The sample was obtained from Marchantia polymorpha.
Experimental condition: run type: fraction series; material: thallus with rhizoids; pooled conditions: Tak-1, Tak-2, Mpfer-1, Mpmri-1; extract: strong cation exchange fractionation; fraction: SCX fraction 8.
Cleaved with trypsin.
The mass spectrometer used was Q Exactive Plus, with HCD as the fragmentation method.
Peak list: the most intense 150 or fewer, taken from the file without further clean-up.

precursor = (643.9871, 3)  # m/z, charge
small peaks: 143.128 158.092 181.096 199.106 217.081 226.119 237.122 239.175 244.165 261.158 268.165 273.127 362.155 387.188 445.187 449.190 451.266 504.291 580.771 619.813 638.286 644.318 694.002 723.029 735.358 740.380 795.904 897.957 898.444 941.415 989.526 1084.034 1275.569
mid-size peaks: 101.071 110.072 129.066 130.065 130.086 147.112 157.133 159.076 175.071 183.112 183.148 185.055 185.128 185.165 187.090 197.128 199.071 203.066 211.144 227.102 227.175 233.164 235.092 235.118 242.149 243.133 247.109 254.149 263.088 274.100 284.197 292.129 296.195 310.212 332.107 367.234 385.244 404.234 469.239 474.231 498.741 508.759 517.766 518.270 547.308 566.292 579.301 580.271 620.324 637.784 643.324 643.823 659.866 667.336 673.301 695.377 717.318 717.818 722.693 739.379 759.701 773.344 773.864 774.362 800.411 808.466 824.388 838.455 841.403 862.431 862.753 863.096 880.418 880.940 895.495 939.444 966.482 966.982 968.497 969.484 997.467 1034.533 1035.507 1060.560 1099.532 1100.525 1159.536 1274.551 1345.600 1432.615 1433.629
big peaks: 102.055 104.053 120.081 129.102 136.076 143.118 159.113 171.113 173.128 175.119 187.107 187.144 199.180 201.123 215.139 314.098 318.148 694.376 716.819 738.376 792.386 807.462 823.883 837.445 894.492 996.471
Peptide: AVITISADYGFGDSETKR
P(correct): 99%
Calculated mass: 1928.9480 Da | Explained intensity: 32% | Backbone bonds with an ion: 12 of 17 | From protein: peptidylprolyl isomerase (AXG93_2490s1560, A0A176W7I9) | Location: 351-368 | Species: Marchantia polymorpha | Neutral mass: 1928.939 Da
Ion assignments: 143.12: a2, 136.08: imm. Y, 171.11: b2, 716.82: y13++, 120.08: imm. F, 996.47: y9, 823.88: y15++, 175.12: y1, 792.39: y7, 314.10: internal-DSE-H2O, 102.06: imm. E, 332.11: internal-DSE, 580.27: y10++, 1159.54: y10, 717.32: y13++ isotope, 367.23: b4-H2O, 1432.62: y13, 880.42: y16++, 939.44: y8, 274.10: internal-SAD, 824.39: y15++ isotope, 637.78: y11++, 673.30: y12++, 1274.55: y11, 284.20: b3, 997.47: y9 isotope, 385.24: b4, 1433.63: y13 isotope, 717.82: y13++ 2nd isotope, 498.74: y9++, 1345.60: y12, 580.77: y10++ isotope, 735.36: y6, 158.09: y1-NH3, 638.29: y11++ isotope, 387.19: internal-ISAD